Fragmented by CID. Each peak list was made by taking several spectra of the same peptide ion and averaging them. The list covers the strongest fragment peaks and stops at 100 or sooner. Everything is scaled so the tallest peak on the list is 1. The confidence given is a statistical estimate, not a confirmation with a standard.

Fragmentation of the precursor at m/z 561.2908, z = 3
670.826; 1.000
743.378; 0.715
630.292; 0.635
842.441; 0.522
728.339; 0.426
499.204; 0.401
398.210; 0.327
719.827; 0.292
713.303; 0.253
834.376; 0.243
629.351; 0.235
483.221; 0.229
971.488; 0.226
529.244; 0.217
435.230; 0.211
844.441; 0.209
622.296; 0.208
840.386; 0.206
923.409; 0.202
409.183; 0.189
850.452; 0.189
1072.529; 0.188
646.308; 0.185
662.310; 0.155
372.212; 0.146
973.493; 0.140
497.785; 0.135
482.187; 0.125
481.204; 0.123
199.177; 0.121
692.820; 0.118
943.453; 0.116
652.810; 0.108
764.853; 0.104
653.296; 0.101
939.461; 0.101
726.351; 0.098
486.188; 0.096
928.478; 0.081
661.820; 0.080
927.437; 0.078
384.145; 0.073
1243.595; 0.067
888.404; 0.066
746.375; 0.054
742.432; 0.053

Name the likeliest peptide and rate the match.
IIDPGNTEVITMHNK, 99%

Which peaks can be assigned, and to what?
199.177 is a2, 384.145 is internal-DPGN, 398.210 is y3, 499.204 is internal-PGNTE, 529.244 is y4, 622.296 is y11 2+, 630.292 is y5, 661.820 is y12-H2O 2+, 662.310 is y12-NH3 2+, 670.826 is y12 2+, 719.827 is y13-NH3 2+, 726.351 is y6-NH3, 728.339 is y13 2+, 743.378 is y6, 840.386 is b8, 842.441 is y7, 939.461 is b9, 971.488 is y8, 1072.529 is y9, 1243.595 is y11

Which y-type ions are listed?
y3, y4, y5, y6, y7, y8, y9, y11, y12 and y13.

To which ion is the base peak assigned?
m/z 670.826 is y12 2+: the last 12 residues (PGNTEVITMHNK), charge 2+.